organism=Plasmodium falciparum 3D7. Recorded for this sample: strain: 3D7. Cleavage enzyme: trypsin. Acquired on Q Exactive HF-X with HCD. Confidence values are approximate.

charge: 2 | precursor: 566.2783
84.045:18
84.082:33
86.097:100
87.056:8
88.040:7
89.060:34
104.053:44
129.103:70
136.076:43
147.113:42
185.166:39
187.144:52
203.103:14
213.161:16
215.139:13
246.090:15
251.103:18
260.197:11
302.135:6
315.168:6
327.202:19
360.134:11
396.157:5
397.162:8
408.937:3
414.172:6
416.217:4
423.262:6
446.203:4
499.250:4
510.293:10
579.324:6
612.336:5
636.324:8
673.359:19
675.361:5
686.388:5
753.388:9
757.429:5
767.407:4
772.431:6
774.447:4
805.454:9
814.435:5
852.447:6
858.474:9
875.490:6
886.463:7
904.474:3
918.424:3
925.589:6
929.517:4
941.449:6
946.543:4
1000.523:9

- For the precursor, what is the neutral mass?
  M = (m/z − 1.00728) × 2 = 1130.542 Da.

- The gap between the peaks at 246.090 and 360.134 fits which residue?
  Subtraction gives 114.044, which matches the residue mass of asparagine (N) (114.043).

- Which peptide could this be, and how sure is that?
  MNNVYSYLK
Chance of being right: 99%
Competing matches: n/a

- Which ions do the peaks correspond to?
  y1	147.113
y2	260.197
y3	423.262
y4	510.293
y5	673.359
y6	772.431
y7	886.463
y8	1000.523
b2	246.090
b3	360.134
y1-H2O	129.103
imm K-NH3	84.082
imm L/I	86.097
imm N	87.056
imm M	104.053
imm Y	136.076